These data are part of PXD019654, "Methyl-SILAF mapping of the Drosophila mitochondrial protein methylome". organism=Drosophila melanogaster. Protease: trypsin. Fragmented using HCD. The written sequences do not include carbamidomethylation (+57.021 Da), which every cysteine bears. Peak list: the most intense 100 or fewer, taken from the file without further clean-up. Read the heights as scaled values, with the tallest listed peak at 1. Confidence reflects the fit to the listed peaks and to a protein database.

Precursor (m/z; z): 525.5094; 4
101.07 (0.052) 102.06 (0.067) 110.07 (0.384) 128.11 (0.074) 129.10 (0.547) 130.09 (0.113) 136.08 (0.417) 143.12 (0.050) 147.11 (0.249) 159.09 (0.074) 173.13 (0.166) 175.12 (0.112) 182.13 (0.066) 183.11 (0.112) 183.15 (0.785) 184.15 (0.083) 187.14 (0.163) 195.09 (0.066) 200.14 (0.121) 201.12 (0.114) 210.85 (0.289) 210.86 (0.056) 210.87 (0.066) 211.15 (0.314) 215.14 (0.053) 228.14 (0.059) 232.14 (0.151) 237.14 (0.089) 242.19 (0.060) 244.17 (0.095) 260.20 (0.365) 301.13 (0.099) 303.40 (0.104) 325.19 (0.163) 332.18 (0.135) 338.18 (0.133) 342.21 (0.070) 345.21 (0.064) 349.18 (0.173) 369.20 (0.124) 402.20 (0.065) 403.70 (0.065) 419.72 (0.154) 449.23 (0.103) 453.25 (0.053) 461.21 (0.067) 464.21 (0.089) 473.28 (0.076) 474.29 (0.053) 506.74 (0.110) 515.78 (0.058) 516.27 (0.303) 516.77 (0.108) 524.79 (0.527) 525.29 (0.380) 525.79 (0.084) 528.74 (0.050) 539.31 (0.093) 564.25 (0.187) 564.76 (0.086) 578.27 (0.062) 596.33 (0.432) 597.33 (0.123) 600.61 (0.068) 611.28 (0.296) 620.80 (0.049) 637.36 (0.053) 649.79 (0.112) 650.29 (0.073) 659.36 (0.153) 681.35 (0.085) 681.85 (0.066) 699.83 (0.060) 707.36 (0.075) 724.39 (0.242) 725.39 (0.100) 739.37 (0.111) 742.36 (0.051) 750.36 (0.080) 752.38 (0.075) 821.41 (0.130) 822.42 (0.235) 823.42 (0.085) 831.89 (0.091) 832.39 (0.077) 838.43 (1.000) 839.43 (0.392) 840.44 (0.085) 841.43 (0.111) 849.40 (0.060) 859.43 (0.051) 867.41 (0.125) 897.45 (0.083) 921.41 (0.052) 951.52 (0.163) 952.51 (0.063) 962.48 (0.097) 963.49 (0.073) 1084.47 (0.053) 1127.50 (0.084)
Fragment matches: 175.12 y1 +R, 349.18 y3 +SS, 464.21 y4 +D, 611.28 y5 +F, 739.37 y6 +K, 897.45 y8 +GT, 449.23 y8^2, 506.74 y9^2 +D, 1127.50 y10 +D, 564.25 y10^2, 620.80 y11^2 +L, 699.83 y13^2 +GT, 750.36 y14^2 +T, 831.89 y15^2 +Y, 600.61 y16^3 +H, 201.12 b2 +VT, 859.43 b8, 822.42 y7-H2O, 183.11 b2-H2O, 841.43 b8-H2O, 867.41 b16-NH3^2, 173.13 a2, 338.18 TVH internal, 110.07 imm H, 136.08 imm Y, 564.76 y10^2 13C, 823.42 y7-H2O 13C, 832.39 y15^2 13C
First choice: VTVHYTGTLDDGTKFDSSR, probability 99%
Molecular formula: C90H139N25O33 | Matched intensity: 26% | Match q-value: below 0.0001 | Observed mass: 2098.008 Da | Residues the ladder does not order: V1-T2, G7-T8, G12-T13
Probably co-isolated: EGSKHGIDDYVDIK (3+, m/z 525.93): 147.11 y1, 260.20 y2, 402.20 b4, 474.29 y4, 637.36 y5, 752.38 y6